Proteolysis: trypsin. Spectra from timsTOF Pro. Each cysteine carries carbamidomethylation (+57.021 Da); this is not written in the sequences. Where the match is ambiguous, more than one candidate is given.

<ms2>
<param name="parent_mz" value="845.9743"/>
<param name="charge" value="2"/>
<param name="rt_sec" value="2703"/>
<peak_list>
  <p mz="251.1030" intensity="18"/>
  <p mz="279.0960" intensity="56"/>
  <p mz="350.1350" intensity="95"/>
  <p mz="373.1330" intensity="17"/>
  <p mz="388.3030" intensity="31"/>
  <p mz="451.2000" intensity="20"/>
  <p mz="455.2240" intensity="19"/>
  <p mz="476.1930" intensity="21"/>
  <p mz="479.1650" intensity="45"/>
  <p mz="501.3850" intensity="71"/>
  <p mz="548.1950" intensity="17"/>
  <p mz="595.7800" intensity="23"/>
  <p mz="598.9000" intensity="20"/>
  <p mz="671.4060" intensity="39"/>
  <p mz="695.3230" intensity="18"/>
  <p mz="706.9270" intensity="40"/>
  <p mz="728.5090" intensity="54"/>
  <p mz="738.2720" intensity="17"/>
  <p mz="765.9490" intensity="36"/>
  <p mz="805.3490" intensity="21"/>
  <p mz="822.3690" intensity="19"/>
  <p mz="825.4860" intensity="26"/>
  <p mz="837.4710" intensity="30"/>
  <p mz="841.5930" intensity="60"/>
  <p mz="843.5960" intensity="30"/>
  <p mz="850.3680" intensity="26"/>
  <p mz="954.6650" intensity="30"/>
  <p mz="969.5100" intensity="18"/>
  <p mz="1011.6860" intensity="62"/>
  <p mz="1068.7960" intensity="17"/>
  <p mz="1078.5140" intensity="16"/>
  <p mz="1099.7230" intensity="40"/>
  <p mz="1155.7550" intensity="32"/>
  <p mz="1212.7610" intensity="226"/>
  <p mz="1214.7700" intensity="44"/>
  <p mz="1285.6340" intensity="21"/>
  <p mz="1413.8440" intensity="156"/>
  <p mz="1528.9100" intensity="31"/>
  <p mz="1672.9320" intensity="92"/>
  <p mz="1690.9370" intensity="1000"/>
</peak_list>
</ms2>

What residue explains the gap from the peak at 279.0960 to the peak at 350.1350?
Observed difference: 71.0390. Matching residue: alanine (A). Residue mass: 71.0371.

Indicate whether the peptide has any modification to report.
None.

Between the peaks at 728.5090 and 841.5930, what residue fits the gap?
The two peaks differ by 113.0840; this matches leucine or isoleucine (L/I), residue mass 113.0841.

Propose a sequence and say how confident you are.
YDAEGGSGIINIILKK - confident, 99%

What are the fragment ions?
a2 at 251.1030, b2 at 279.0960, b3 at 350.1350, DAEG internal at 373.1330, y4 at 501.3850, y13(2+) at 671.4060, y14(2+) at 706.9270, y6 at 728.5090, a9 at 822.3690, precursor-17(2+) at 837.4710, y7 at 841.5930, b9 at 850.3680, y8 at 954.6650, y9 at 1011.6860, y11 at 1155.7550, y12 at 1212.7610, b13-18 at 1285.6340, precursor at 1690.9370

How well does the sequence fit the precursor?
The computed m/z is 845.9723; the error is therefore +2.3 ppm.

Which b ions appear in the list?
b2, b3 and b9.

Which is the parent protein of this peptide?
TonB-dependent receptor (BKM63_23200, A0A1J7CJE6), residues 218 to 233 (not unique: other genes encoding it, 1).